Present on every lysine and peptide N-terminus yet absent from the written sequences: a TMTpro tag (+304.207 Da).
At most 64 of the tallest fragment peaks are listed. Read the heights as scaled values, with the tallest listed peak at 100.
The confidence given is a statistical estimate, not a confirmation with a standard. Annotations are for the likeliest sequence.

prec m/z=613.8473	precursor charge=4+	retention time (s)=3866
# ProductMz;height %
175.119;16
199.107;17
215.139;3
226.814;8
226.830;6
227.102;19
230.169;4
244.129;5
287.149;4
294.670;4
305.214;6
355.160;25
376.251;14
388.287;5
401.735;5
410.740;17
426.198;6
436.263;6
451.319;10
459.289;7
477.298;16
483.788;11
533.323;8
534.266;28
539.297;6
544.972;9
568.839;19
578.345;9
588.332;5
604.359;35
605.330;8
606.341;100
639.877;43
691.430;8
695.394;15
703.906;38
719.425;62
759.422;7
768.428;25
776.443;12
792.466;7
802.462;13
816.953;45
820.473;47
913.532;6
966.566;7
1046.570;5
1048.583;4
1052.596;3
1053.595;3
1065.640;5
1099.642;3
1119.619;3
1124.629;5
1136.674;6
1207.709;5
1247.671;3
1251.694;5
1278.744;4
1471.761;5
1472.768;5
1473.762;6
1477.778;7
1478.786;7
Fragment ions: 175.119 y1, 199.107 internal TP, 215.139 internal LT, 227.102 internal PE, 305.214 whole tag, 355.160 internal PEQ, 376.251 b1, 426.198 internal PEQA, 459.289 b2-H2O, 477.298 b2, 483.788 y5²⁺, 533.323 y6²⁺, 534.266 y4, 544.972 y12³⁺, 568.839 y7²⁺, 578.345 a3, 588.332 b3-H2O, 604.359 y8²⁺, 606.341 b3, 639.877 y9²⁺, 691.430 a4, 695.394 y10-NH3²⁺, 703.906 y10²⁺, 719.425 b4, 759.422 y11-H2O²⁺, 768.428 y11²⁺, 802.462 b5-H2O, 816.953 y12²⁺, 820.473 b5, 966.566 y5, 1046.570 b7, 1065.640 y6, 1136.674 y7, 1207.709 y8, 1278.744 y9
Candidate: ATELTPEQAAAVKPFDR
Confidence: firm
Monoisotopic mass: 2451.3619 Da | Mass error: -0.7 ppm | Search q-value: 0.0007 | Precursor neutral mass: 2451.360 Da | Specificity: one end was not made by the enzyme

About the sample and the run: Proteins were digested with trypsin. Instrument | Orbitrap Fusion Lumos.